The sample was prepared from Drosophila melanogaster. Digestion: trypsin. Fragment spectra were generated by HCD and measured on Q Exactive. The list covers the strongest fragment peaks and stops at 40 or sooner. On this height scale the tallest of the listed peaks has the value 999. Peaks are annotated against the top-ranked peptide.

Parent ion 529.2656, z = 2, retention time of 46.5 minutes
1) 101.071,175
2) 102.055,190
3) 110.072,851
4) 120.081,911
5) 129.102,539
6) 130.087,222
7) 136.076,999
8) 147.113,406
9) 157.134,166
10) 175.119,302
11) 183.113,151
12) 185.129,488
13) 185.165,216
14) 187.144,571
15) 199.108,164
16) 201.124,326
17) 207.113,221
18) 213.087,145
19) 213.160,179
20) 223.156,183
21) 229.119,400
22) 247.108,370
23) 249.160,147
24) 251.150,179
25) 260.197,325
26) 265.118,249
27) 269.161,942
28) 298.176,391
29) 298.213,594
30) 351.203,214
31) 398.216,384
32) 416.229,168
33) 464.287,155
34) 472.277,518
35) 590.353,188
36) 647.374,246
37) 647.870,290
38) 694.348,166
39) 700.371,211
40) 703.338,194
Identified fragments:
  102.06 E immonium
  129.10 y1-H2O
  130.09 y1-NH3
  147.11 y1
  201.12 a2
  229.12 b2
  260.20 y2
  472.28 y4
  700.37 y6
Candidates, best first:
1. LDEPMPDLK (prob. 0.99)
Modifications: none
Chemical formula: C46H76N10O16S
Theoretical neutral mass: 1056.5161 Da
Precursor error: +0.5 ppm
Backbone bonds with an ion: 5 of 8
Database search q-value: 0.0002
Protein match: 26S proteasome non-ATPase regulatory subunit 1 (Rpn2, Q9V3P6)
Taxon: Drosophila melanogaster
Measured neutral mass: 1056.517 Da
Specificity: one end was not made by the enzyme
Order not fixed by the main ion series: L1-D2, P4-M5, P6-D7